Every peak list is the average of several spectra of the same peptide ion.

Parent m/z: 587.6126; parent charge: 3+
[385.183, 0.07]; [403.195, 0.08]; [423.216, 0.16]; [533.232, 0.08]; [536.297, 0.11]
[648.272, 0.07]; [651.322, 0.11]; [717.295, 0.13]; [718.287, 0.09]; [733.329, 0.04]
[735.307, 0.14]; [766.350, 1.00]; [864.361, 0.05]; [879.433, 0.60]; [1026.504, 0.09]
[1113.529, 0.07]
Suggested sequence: AMSIMNSFIN[Deamidated]DIFEK
Confidence in the match: 99%
Elemental formula: C78H121N17O25S2
Monoisotopic mass: 1759.8161 Da
Intensity explained: 96%
Residues the ladder does not order: A1-I4, M5-N6, F13-K15
Ion assignments:
423.216 y3
536.297 y4
651.322 y5
766.350 y6
879.433 y7
1026.504 y8
1113.529 y9
403.195 b4
648.272 b6
735.307 b7
385.183 b4-H2O
717.295 b7-H2O
718.287 b7-NH3
864.361 b8-H2O

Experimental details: Organism: Zea mays. Frag. method: CID.